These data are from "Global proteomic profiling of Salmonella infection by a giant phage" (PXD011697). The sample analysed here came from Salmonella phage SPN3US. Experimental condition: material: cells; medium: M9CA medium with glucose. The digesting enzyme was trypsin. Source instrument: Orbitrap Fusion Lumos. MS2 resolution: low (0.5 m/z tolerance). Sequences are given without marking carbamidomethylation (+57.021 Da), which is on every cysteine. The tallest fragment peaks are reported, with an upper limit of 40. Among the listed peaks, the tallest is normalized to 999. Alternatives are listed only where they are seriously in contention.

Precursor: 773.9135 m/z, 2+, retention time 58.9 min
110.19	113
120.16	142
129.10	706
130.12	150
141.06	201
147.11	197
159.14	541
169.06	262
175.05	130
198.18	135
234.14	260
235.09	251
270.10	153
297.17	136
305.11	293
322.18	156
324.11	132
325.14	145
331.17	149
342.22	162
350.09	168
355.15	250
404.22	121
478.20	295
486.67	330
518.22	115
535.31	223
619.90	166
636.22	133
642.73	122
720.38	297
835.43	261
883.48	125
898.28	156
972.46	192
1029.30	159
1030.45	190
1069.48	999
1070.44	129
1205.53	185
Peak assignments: 175.05 is y1 +R; 720.38 is y6; 835.43 is y7 +D; 972.46 is y8 +H; 486.67 is y8 2+; 1069.48 is y9 +P; 535.31 is y9 2+; 478.20 is b3 +KYW; 342.22 is y3-NH3; 120.16 is imm. F; 159.14 is imm. W; 1070.44 is y9 isotope
Best hit: KYWPHDFTLLAR [high, 90%]
Formula: C75H107N19O17
Theoretical neutral mass: 1545.8092 Da
Mass error: +2.1 ppm
Cleavages seen: 5 of 11
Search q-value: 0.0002
Observed mass: 1545.812 Da
Residues whose order the peaks leave open: K1-W3, F7-A11